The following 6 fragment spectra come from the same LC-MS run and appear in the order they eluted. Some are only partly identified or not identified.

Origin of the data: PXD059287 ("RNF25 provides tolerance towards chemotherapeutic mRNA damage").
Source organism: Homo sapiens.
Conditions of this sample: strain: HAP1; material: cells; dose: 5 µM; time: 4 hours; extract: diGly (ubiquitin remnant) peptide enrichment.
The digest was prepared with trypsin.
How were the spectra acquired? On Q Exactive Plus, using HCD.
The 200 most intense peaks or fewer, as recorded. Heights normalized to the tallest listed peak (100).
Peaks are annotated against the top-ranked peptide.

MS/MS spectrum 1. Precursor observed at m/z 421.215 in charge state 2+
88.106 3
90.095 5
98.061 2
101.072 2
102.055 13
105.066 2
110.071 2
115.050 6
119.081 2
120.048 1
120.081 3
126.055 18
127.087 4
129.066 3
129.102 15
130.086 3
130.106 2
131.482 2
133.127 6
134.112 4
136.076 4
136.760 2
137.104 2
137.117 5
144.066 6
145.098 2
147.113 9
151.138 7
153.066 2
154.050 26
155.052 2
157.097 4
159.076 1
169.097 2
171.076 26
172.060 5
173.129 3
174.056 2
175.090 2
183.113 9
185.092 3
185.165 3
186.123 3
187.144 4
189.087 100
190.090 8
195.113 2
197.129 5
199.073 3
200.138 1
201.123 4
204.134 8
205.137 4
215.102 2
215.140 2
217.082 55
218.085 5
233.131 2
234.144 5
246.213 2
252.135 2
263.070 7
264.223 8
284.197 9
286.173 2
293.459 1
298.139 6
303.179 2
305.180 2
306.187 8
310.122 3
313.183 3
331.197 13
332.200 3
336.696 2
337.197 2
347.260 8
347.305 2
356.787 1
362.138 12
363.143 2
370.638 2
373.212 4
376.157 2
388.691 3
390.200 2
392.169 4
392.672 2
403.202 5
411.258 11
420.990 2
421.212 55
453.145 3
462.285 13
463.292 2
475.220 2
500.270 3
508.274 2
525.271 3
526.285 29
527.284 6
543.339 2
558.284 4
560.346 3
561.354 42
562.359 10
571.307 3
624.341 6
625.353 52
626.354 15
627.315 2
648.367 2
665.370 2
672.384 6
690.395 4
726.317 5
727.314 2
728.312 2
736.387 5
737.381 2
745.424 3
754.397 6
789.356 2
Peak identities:
151.138 → y1+
264.223 → y2+
411.258 → y3+
526.285 → y4+
625.353 → y5+
313.183 → y5++
754.397 → y6+
217.082 → b2+
133.127 → y1-H2O+
134.112 → y1-NH3+
246.213 → y2-H2O+
347.260 → y3-CH4SO+
462.285 → y4-CH4SO+
508.274 → y4-H2O+
561.354 → y5-CH4SO+
690.395 → y6-CH4SO+
736.387 → y6-H2O+
199.073 → b2-H2O+
298.139 → b3-H2O+
189.087 → a2+
362.138 → internal VDM(+15.99)
376.157 → internal DM(+15.99)L
475.220 → internal VDM(+15.99)L
102.055 → imm. E
190.090 → a2+ isotope
218.085 → b2+ isotope
363.143 → internal VDM(+15.99) isotope
463.292 → y4-CH4SO+ isotope
527.284 → y4+ isotope
562.359 → y5-CH4SO+ isotope
626.354 → y5+ isotope
Peptide: SEVDM(+15.99)LK(+4.03)
Probability correct: 99%
Alternative assignments: none
Explained intensity: 51%
Cleavages seen: 6 of 6
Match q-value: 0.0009
Stretches of unproven order: none

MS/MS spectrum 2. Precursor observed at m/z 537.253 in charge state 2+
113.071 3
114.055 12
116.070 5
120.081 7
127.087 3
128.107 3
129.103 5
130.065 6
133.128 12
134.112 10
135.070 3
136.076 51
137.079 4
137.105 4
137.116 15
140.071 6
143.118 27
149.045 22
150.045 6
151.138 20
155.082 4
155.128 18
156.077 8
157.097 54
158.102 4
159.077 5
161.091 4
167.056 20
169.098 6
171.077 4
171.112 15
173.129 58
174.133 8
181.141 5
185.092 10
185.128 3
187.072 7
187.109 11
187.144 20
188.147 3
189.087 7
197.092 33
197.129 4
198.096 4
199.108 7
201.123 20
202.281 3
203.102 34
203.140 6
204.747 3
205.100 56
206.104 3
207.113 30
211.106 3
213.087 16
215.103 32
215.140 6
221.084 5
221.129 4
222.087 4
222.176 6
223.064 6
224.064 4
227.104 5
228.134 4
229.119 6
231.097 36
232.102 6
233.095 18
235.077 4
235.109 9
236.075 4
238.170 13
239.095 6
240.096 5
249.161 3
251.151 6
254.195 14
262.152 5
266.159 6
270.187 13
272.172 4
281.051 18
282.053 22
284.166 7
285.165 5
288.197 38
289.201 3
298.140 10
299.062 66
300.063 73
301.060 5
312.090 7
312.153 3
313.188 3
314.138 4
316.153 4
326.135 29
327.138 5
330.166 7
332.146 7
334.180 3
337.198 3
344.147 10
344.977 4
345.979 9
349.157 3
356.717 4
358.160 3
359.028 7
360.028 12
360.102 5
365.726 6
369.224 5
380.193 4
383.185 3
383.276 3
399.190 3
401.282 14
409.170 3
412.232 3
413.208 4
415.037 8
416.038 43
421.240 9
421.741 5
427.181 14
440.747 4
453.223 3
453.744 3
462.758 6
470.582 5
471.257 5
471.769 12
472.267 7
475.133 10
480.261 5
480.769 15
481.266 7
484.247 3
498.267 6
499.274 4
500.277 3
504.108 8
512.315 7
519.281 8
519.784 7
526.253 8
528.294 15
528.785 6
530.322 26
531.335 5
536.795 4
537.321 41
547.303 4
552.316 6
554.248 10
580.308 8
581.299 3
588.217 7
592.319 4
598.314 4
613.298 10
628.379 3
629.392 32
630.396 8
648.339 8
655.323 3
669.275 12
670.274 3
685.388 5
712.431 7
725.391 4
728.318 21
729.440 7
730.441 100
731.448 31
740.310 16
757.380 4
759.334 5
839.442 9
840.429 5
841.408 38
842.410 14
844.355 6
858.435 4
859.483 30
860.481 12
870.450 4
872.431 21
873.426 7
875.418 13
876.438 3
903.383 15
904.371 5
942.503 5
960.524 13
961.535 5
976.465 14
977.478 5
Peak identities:
155.128 → y1+
254.195 → y2+
369.224 → y3+
484.247 → y4+
613.298 → y5+
728.318 → y6+
841.408 → y7+
233.095 → b2+
137.116 → y1-H2O+
298.140 → y5-H2O++
205.100 → a2+
206.104 → a2+ isotope
842.410 → y7+ isotope
Peptide: TMLDEDDVK(+8.01)
Probability correct: 65%
Alternative assignments: something else (prob. 35%)

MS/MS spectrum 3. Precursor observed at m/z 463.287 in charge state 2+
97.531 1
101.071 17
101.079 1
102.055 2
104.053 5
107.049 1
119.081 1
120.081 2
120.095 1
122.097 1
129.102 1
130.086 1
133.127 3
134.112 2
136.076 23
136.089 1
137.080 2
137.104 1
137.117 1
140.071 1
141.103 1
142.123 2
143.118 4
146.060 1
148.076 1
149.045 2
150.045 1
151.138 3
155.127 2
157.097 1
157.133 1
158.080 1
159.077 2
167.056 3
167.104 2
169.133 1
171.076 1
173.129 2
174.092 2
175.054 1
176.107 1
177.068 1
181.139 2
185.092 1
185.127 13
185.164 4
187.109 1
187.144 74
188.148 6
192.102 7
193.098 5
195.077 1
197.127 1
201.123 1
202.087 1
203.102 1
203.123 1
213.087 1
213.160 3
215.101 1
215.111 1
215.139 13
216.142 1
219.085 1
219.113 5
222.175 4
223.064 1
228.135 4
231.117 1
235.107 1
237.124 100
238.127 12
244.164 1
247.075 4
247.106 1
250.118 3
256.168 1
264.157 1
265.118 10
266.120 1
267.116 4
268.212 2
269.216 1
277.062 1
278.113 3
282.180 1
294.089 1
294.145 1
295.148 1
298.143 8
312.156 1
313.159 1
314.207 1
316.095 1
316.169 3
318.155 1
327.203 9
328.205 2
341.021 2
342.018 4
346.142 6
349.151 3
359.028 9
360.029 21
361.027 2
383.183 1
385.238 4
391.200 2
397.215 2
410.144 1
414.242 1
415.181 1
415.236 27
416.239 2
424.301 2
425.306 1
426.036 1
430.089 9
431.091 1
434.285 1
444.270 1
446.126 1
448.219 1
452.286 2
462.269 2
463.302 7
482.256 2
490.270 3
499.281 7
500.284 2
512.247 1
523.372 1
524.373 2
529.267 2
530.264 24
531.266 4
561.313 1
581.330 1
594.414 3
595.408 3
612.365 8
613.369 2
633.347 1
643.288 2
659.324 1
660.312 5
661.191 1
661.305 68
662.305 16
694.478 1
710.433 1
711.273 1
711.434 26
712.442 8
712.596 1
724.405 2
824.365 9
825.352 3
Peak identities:
151.138 → y1+
222.175 → y2+
385.238 → y3+
499.281 → y4+
612.365 → y5+
711.434 → y6+
215.139 → b2+
314.207 → b3+
133.127 → y1-H2O+
134.112 → y1-NH3+
482.256 → y4-NH3+
197.127 → b2-H2O+
187.144 → a2+
327.203 → internal VIN
349.151 → internal NYA
391.200 → internal INY
490.270 → internal VINY
136.076 → imm. Y
137.080 → imm. Y isotope
188.148 → a2+ isotope
216.142 → b2+ isotope
328.205 → internal VIN isotope
500.284 → y4+ isotope
613.369 → y5+ isotope
712.442 → y6+ isotope
Peptide: TIVINYAK(+4.03)
Probability correct: 90%
Alternative assignments: none
Explained intensity: 28%
Cleavages seen: 6 of 7
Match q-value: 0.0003
Stretches of unproven order: T1-I2

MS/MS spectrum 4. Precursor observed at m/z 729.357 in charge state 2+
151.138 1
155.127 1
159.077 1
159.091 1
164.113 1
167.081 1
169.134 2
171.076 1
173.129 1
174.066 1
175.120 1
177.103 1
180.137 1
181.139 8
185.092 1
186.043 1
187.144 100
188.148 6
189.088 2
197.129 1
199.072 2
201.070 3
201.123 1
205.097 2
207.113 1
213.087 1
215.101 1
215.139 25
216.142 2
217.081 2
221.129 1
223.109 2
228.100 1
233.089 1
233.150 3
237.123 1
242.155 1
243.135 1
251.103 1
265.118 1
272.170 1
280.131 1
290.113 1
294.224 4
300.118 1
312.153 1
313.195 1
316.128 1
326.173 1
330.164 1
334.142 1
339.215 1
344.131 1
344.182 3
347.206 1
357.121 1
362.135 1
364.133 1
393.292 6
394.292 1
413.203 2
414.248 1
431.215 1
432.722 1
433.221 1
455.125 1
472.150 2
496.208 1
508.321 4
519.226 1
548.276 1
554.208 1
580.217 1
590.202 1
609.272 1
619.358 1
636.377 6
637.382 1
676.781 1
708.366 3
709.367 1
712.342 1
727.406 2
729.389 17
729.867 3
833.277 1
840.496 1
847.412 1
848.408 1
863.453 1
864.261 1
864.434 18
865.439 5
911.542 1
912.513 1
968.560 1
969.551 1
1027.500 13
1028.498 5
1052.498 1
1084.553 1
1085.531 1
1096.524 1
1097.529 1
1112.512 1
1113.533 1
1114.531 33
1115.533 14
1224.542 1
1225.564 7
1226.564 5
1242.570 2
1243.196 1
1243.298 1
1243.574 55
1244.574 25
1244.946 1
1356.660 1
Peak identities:
181.139 → y1+
294.224 → y2+
393.292 → y3+
508.321 → y4+
636.377 → y5+
864.434 → y6+
432.722 → y6++
1027.500 → y7+
1114.531 → y8+
1243.574 → y9+
1356.660 → y10+
215.139 → b2+
344.182 → b3+
431.215 → b4+
164.113 → y1-NH3+
847.412 → y6-NH3+
1096.524 → y8-H2O+
1225.564 → y9-H2O+
197.129 → b2-H2O+
326.173 → b3-H2O+
413.203 → b4-H2O+
187.144 → a2+
189.088 → internal ES-CO
199.072 → internal ES-H2O
215.101 → internal DV
217.081 → internal ES
223.109 → internal SY-CO
243.135 → internal IE
251.103 → internal SY
312.153 → internal IES-H2O
330.164 → internal IES
357.121 → internal C[+125.0477]Q
472.150 → internal C[+125.0477]QD
188.148 → a2+ isotope
216.142 → b2+ isotope
394.292 → y3+ isotope
433.221 → y6++ isotope
637.382 → y5+ isotope
865.439 → y6+ isotope
1028.498 → y7+ isotope
1097.529 → y8-H2O+ isotope
1115.533 → y8+ isotope
1226.564 → y9-H2O+ isotope
1244.574 → y9+ isotope
Peptide: TIESYC[+125.0477]QDVLR[+6.0201]
Probability correct: 90%
Alternative assignments: none

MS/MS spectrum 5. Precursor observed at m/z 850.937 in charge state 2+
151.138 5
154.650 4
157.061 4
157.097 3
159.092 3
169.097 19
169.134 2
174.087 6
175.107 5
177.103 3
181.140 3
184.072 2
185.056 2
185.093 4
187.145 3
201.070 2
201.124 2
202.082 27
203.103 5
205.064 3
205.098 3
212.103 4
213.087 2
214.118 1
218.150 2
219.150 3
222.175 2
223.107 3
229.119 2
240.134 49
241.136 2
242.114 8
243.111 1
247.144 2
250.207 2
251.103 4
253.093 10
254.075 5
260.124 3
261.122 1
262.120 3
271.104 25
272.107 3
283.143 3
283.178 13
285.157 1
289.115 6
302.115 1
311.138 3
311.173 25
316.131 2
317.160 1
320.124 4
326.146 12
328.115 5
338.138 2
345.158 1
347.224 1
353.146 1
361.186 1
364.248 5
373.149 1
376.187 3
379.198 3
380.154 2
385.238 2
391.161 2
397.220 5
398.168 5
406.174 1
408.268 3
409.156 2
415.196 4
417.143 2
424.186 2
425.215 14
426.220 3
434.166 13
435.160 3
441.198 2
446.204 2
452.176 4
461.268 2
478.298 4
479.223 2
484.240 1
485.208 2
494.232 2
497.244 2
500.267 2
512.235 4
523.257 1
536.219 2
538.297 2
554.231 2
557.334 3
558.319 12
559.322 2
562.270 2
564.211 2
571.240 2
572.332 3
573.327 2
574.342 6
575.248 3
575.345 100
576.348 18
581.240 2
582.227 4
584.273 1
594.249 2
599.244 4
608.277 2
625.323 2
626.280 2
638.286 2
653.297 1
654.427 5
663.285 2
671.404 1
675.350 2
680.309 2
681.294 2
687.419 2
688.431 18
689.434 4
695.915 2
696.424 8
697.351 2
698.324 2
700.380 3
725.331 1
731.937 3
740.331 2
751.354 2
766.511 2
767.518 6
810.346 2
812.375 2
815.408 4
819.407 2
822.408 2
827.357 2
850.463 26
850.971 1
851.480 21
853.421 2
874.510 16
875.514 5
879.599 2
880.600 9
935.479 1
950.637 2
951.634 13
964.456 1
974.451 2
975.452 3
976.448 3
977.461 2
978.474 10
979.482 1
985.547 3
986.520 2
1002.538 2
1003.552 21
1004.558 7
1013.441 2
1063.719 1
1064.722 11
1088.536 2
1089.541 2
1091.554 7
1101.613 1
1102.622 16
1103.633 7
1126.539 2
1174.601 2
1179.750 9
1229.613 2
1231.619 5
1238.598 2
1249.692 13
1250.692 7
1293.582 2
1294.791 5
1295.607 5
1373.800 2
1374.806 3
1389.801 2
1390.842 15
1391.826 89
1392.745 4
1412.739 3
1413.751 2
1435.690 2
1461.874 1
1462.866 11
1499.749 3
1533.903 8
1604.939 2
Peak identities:
151.138 → y1+
250.207 → y2+
364.248 → y3+
478.298 → y4+
575.345 → y5+
688.431 → y6+
874.510 → y7+
1003.552 → y8+
1102.622 → y9+
1249.692 → y10+
1412.739 → y11+
202.082 → b2+
289.115 → b3+
452.176 → b4+
599.244 → b5+
827.357 → b7+
1013.441 → b8+
347.224 → y3-NH3+
461.268 → y4-NH3+
558.319 → y5-NH3+
671.404 → y6-NH3+
985.547 → y8-H2O+
986.520 → y8-NH3+
184.072 → b2-H2O+
185.056 → b2-NH3+
271.104 → b3-H2O+
434.166 → b4-H2O+
581.240 → b5-H2O+
582.227 → b5-NH3+
680.309 → b6-H2O+
681.294 → b6-NH3+
174.087 → a2+
261.122 → a3+
424.186 → a4+
320.124 → internal SSY-H2O
326.146 → internal PNN
338.138 → internal SSY
376.187 → internal FVE
415.196 → internal VEW
425.215 → internal PNNV
497.244 → internal SYFV
562.270 → internal FVEW
159.092 → imm. W
272.107 → b3-H2O+ isotope
426.220 → internal PNNV isotope
559.322 → y5-NH3+ isotope
576.348 → y5+ isotope
689.434 → y6+ isotope
875.514 → y7+ isotope
1004.558 → y8+ isotope
1103.633 → y9+ isotope
1250.692 → y10+ isotope
1413.751 → y11+ isotope
Peptide: NSSYFVEWIPNNVK(+4.03)
Probability correct: 99%
Alternative assignments: none
Explained intensity: 39%
Cleavages seen: 12 of 13
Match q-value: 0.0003
Stretches of unproven order: N1-S2

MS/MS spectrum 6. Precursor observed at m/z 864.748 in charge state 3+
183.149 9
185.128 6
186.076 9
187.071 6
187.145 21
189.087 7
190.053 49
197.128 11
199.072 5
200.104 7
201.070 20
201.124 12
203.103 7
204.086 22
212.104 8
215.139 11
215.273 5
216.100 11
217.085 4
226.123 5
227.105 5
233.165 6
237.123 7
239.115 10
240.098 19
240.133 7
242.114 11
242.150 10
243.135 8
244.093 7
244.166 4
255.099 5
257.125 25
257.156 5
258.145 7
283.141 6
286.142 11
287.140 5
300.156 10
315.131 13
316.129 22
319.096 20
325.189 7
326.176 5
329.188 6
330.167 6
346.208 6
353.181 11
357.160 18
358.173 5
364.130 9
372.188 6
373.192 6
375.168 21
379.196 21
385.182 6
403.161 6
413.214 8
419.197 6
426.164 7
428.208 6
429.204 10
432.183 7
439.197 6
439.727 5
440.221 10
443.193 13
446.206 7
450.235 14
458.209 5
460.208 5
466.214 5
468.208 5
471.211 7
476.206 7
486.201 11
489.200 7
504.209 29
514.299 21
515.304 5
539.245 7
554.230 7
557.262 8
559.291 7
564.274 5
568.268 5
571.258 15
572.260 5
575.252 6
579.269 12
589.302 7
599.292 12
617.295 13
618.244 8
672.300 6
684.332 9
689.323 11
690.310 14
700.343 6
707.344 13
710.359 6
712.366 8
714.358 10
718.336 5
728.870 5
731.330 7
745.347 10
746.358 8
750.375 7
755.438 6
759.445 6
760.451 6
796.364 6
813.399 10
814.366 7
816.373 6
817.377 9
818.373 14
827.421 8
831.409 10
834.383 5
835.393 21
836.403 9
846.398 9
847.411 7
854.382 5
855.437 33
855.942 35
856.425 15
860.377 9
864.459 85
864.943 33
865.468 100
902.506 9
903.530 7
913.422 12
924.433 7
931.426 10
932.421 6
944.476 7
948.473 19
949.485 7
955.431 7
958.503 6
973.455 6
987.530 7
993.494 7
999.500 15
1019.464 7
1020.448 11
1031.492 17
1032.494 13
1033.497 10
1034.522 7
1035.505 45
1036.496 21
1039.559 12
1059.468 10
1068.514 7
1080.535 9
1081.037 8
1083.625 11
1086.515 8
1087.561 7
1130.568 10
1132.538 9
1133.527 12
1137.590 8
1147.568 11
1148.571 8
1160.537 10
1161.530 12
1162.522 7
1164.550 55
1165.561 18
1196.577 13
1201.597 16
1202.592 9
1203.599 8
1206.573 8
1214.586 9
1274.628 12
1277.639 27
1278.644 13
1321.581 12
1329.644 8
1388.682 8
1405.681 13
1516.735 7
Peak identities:
379.196 → y2+
450.235 → y3+
579.269 → y4+
707.344 → y5+
835.393 → y6+
948.473 → y7+
1035.505 → y8+
1164.550 → y9+
1277.639 → y10+
1405.681 → y11+
831.409 → y13++
924.433 → y15++
189.087 → b2+
375.168 → b3+
504.209 → b4+
617.295 → b5+
745.347 → b6+
860.377 → b7+
931.426 → b8+
1059.468 → b9+
689.323 → y5-H2O+
690.310 → y5-NH3+
817.377 → y6-H2O+
818.373 → y6-NH3+
1388.682 → y11-NH3+
1516.735 → y12-NH3+
1036.496 → y17-NH3++
357.160 → b3-H2O+
486.201 → b4-H2O+
599.292 → b5-H2O+
913.422 → b8-H2O+
589.302 → a5+
315.131 → internal QDA
330.167 → internal LES
385.182 → internal QQQ
403.161 → internal SWE
836.403 → y6+ isotope
932.421 → b8+ isotope
949.485 → y7+ isotope
1165.561 → y9+ isotope
1278.644 → y10+ isotope
Peptide: TSWELQDAQQQLESLQQEAC[+125.0477]K[+4.0251]
Probability correct: 90%
Alternative assignments: none